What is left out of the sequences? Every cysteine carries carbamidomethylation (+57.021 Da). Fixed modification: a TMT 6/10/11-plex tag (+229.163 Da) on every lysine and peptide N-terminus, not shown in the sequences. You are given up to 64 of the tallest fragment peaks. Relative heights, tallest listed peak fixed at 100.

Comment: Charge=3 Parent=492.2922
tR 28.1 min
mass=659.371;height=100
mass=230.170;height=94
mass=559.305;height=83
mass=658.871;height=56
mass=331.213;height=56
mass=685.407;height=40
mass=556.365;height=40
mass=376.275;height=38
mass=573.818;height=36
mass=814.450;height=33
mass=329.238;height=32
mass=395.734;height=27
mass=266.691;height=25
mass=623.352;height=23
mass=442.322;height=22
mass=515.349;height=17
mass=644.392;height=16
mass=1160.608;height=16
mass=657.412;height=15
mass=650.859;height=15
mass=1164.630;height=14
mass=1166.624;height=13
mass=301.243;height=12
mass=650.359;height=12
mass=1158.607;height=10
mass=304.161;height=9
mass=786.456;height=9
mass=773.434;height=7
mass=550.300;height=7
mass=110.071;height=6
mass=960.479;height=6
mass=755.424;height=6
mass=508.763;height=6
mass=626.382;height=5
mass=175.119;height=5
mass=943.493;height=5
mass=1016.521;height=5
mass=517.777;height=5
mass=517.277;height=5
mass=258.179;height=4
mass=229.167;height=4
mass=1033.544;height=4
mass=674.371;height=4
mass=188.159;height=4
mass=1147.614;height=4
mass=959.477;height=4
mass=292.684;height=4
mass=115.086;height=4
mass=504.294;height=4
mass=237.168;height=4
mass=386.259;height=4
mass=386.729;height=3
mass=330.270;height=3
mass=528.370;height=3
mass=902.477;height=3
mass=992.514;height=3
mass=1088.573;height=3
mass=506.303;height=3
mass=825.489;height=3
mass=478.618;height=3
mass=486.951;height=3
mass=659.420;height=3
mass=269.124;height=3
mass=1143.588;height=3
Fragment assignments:
376.275: y_1 +K
266.691: y_2++ +R
331.213: y_3++ +E
395.734: y_4++ +E
1033.544: y_6 +NE
517.277: y_6++
573.818: y_7++ +L
329.238: b_1 +V
442.322: b_2 +L
556.365: b_3 +N
685.407: b_4 +E
814.450: b_5 +E
943.493: b_6 +E
550.300: b_7++ +R
515.349: y_2-NH3
258.179: y_2-NH3++
644.392: y_3-NH3
773.434: y_4-NH3
386.729: y_4-H2O++
902.477: y_5-NH3
1016.521: y_6-NH3
508.763: y_6-NH3++
301.243: a_1
528.370: a_3
657.412: a_4
786.456: a_5
230.170: whole tag
517.777: y_6++ 13C
Best match: VLNEEERK
ID confidence: 0.99
Other possibilities: nothing close
Molecular formula: C58[13C]8H113N15[15N]2O20
Theoretical neutral mass: 1473.8557 Da
Mass error: -0.6 ppm
Intensity explained: 56%
Bond coverage: 7 of 7
Source protein: Catalase (Cat, P24270)
Residues: 450-457

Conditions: In terms of species, the sample is from Mus musculus. Sample details: strain: C57BL/6N; sex: male and female mixed in TMT set. Enzyme: trypsin. Tandem mass spectra were obtained on Orbitrap Exploris 240 by means of HCD fragmentation.